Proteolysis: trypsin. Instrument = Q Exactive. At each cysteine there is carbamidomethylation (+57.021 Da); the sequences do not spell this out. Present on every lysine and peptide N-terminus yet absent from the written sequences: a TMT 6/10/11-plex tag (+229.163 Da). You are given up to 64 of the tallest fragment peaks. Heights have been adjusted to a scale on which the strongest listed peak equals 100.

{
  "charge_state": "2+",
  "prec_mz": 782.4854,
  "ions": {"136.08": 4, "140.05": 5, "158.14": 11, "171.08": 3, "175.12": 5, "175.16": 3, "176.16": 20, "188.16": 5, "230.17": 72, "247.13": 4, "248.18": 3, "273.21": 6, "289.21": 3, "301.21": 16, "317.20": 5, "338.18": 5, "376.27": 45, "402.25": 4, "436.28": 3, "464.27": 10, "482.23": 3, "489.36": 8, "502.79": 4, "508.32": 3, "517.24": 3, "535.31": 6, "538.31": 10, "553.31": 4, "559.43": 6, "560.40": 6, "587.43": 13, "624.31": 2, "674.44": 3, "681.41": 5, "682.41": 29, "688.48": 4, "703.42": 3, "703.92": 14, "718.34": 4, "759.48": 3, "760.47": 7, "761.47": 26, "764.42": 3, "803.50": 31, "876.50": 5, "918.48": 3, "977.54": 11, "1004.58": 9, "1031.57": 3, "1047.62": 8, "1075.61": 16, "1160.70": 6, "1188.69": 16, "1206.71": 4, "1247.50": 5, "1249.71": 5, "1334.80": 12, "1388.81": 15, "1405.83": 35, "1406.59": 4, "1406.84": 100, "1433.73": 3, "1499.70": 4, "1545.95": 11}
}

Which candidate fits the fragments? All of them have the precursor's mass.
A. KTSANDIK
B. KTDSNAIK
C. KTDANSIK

(B)
Counting the matched b and y ions gives 9 for A, 15 for B and 11 for C.

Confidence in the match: 99%
Fragment assignments: whole tag = 230.17, y1 = 376.27, y2 = 489.36, b5^2 = 502.79, b6^2 = 538.31, a1 = 559.43, y3 = 560.40, b1 = 587.43, y4 = 674.44, b2 = 688.48, y5 = 761.47, b3 = 803.50, y6 = 876.50, y7 = 977.54, b5 = 1004.58, a6 = 1047.62, b6 = 1075.61, a7 = 1160.70, b7 = 1188.69